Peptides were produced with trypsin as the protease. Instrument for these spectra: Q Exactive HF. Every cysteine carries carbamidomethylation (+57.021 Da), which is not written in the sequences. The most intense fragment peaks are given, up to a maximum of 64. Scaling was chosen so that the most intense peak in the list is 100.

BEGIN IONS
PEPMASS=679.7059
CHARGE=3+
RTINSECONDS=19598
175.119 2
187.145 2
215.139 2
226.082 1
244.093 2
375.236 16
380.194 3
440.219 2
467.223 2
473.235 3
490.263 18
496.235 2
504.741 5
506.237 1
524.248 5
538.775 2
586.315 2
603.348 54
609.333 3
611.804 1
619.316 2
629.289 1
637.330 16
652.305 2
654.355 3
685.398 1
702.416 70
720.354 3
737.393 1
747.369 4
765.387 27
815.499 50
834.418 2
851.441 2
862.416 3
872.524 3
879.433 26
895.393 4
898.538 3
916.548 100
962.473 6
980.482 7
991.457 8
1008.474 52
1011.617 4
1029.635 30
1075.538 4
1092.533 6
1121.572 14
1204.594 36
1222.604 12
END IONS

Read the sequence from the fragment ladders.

The precursor, m/z 679.7059 with charge state 3+, has neutral mass 2036.096 Da.

y ladder, starting at 19.018 for water plus a proton, read from the C-terminus:
y1 175.119: +156.101 = R
y3 375.236: +200.117 = tentatively L/I + S, or T + V, order unknown
y4 490.263: +115.027 = D
y5 603.348: +113.085 = L/I
y6 702.416: +99.068 = V
y7 815.499: +113.083 = L/I
y8 916.548: +101.049 = T
y9 1029.635: +113.087 = L/I
Last y -> MH+ (whole peptide): 1007.47 = a gap of unknown composition

Stepping through the b ions from the N-terminus, beginning from a proton (1.007):
b? 380.194: +379.187 = a gap of unknown composition
b? 467.223: +87.029 = S
b? 524.248: +57.025 = G
b? 637.330: +113.082 = L/I
b? 765.387: +128.057 = Q
b? 879.433: +114.046 = N
b? 1008.474: +129.041 = E
b? 1121.572: +113.098 = L/I
b? 1222.604: +101.032 = T

Combined: <379.187>SGLQNELTLVLD<200.117>R. These steps give only the mass of each gap. Each L may be isoleucine.

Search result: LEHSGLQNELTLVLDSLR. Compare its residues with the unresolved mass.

- LEH: calculated 379.186, observed 379.187
- SL: calculated 200.116, observed 200.117
The whole peptide comes to 2036.090 Da, against 2036.096 measured.

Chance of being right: 99%
Labelled peaks:
  175.119 y1
  215.139 a2
  226.082 NE-H2O internal
  244.093 NE internal
  375.236 y3
  380.194 b3
  440.219 b8^2
  467.223 b4
  473.235 y4-NH3
  490.263 y4
  504.741 b9^2
  506.237 b5-H2O
  524.248 b5
  586.315 y5-NH3
  603.348 y5
  609.333 a6
  611.804 b11^2
  619.316 b6-H2O
  637.330 b6
  685.398 y6-NH3
  702.416 y6
  737.393 a7
  765.387 b7
  815.499 y7
  851.441 a8
  862.416 b8-NH3
  879.433 b8
  898.538 y8-H2O
  916.548 y8
  980.482 a9
  991.457 b9-NH3
  1008.474 b9
  1011.617 y9-H2O
  1029.635 y9
  1121.572 b10
  1204.594 b11-H2O
  1222.604 b11